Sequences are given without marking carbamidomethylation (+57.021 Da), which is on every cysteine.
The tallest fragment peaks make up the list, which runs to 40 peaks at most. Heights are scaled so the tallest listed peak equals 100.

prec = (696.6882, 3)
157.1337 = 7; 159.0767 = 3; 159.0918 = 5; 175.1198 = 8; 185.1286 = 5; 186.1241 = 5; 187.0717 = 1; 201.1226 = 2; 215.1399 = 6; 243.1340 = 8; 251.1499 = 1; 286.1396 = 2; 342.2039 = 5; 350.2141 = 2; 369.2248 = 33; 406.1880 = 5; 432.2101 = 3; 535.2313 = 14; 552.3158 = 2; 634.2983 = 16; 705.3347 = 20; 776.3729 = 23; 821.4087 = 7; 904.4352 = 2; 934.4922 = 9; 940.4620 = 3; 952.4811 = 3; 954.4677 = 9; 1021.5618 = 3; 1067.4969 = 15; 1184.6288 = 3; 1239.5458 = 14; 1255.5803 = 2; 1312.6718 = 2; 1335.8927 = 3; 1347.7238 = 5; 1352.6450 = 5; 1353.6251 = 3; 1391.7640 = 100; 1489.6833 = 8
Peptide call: LATTLVHLGDYQAAVECAR - almost certain, 99%
Monoisotopic mass: 2087.0470 Da | Error: -2.0 ppm | Matched intensity: 43% | Cleavages seen: 12 of 18 | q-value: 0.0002 | From protein: Clathrin heavy chain (BJF96_g10103, A0A2J8E1J3) | Protein's organism: Verticillium dahliae | Precursor neutral mass: 2087.043 Da
Peak identities:
157.13	a2
175.12	y1
185.13	b2
215.14	int TL
251.15	int HL
286.14	int LGD
406.19	y3
535.23	y4
634.30	y5
705.33	y6
776.37	y7
904.44	y8
952.48	y17++
1021.56	b10
1067.50	y9
1184.63	b11
1239.55	y11
1312.67	b12
1352.65	y12
1489.68	y13

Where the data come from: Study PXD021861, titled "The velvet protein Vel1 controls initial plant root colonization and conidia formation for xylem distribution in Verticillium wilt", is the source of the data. Sample from Verticillium dahliae JR2. The sample: strain: JR2; material: mycelium; medium: potato dextrose medium; time: 72 h growth; extract: GFP-Trap affinity pull-down. Protein digestion was performed with trypsin. The mass spectrometer used for acquisition was Q Exactive HF. Charge deconvolution was applied to those fragments whose charge was readable.